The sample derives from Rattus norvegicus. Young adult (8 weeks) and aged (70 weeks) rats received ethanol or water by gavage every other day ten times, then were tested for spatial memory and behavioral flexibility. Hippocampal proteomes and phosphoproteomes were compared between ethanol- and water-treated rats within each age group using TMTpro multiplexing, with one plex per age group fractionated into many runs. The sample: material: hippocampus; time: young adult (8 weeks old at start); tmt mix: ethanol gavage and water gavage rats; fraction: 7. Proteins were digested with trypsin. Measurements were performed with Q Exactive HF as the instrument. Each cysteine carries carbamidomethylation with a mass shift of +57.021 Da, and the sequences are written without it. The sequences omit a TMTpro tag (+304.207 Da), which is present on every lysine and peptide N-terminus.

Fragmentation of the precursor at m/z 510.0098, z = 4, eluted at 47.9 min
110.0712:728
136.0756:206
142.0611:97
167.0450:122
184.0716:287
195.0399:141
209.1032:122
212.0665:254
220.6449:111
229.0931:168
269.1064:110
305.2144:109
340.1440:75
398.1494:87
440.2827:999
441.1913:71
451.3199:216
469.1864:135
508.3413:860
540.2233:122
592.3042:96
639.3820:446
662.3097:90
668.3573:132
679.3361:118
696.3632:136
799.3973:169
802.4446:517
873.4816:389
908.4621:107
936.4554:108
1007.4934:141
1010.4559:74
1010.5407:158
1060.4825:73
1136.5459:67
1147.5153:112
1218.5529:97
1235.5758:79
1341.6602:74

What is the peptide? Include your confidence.
NNYAEMHAYMGK (confidence 99%)

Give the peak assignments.
y2: 508.3413
imm(H): 110.0712
y4: 802.4446
y3: 639.3820
y5: 873.4816
y1: 451.3199
imm(Y): 136.0756
y6: 1010.5407
b3: 696.3632
internal AEMH: 469.1864
internal HA: 209.1032
b3-NH3: 679.3361
b7-NH3: 1147.5153
internal MH: 269.1064
whole tag: 305.2144
b8-NH3: 1218.5529
internal EMH: 398.1494
b8: 1235.5758
internal MHA: 340.1440
y9: 1341.6602
b6-NH3: 1010.4559

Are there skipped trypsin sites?
Missed cleavages: none.

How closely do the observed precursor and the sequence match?
Calc. m/z 510.0099, error -0.2 ppm.

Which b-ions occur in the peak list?
b3 and b8.